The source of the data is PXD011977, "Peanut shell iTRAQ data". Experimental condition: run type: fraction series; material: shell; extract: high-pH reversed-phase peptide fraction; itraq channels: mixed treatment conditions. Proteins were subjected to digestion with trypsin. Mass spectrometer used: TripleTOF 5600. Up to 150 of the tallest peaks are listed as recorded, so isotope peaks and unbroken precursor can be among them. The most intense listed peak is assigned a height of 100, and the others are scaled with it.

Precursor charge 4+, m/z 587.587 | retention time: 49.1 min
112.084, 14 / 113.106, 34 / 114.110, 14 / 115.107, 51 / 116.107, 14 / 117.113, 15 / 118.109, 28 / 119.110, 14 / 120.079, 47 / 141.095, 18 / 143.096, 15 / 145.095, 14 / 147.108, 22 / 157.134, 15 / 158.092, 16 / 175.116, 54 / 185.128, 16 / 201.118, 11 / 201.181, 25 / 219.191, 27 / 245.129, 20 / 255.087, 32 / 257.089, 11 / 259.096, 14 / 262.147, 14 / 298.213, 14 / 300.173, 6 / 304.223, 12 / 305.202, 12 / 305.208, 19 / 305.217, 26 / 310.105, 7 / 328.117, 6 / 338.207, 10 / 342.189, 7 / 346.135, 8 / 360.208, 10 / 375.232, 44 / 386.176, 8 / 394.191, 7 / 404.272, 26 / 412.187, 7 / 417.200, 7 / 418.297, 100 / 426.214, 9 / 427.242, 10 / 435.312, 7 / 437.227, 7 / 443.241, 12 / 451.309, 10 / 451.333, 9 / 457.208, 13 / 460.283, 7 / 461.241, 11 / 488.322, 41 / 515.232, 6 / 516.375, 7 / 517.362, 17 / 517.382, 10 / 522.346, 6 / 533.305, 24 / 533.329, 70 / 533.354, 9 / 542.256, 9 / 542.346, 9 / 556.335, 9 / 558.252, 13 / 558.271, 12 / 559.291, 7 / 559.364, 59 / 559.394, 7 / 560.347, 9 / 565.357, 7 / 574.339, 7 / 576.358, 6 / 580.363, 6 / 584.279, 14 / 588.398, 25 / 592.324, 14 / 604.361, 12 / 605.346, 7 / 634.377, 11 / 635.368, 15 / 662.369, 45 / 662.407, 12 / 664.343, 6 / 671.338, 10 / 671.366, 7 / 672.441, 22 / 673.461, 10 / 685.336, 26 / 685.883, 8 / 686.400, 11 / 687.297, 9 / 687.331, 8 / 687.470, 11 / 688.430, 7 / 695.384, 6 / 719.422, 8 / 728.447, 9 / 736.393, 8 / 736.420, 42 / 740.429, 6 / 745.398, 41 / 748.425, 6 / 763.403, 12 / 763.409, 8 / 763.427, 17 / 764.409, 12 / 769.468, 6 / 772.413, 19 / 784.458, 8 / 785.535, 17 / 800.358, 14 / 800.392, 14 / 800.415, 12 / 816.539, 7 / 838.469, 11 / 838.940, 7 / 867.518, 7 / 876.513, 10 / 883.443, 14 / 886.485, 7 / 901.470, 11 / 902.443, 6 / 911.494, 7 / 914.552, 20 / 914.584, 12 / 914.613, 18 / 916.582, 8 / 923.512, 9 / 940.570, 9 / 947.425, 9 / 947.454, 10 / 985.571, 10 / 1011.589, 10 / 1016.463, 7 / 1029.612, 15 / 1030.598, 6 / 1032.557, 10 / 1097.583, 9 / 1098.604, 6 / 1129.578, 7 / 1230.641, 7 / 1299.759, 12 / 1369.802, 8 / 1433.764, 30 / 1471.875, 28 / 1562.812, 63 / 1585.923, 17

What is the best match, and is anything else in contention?
1. [iTRAQ8plex]-LDETLTANRN[Deamidated]EILALLSR | 85%
2. [iTRAQ8plex]-LDETLTAN[Deamidated]RNEILALLSR | 15%
The fragments leave the site open.

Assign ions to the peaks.
113.106 → tag reporter
114.110 → tag reporter
115.107 → tag reporter
116.107 → tag reporter
117.113 → tag reporter
118.109 → tag reporter
119.110 → tag reporter
157.134 → internal LA-CO
158.092 → y1-NH3
175.116 → y1
185.128 → internal LA
245.129 → y2-NH3
262.147 → y2
298.213 → internal ILA
305.217 → intact tag
342.189 → internal ANR
375.232 → y3
418.297 → b1
443.241 → internal TANR
488.322 → y4
533.329 → b2
559.364 → y5
634.377 → a3
662.369 → b3
672.441 → y6
685.883 → y12++
736.420 → y13++
745.398 → b4-H2O
763.409 → b4
784.458 → y14-NH3++
785.535 → y7
876.513 → b5
886.485 → b13-NH3++
914.552 → y8
1011.589 → y9-H2O
1029.612 → y9
1030.598 → b7-H2O
1299.759 → y11
1433.764 → b10
1562.812 → b11

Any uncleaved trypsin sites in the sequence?
1 (after R9).

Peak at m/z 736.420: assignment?
The ion observed at m/z 736.420 is y13++. It represents the last 13 residues (TANRNEILALLSR), charge 2+.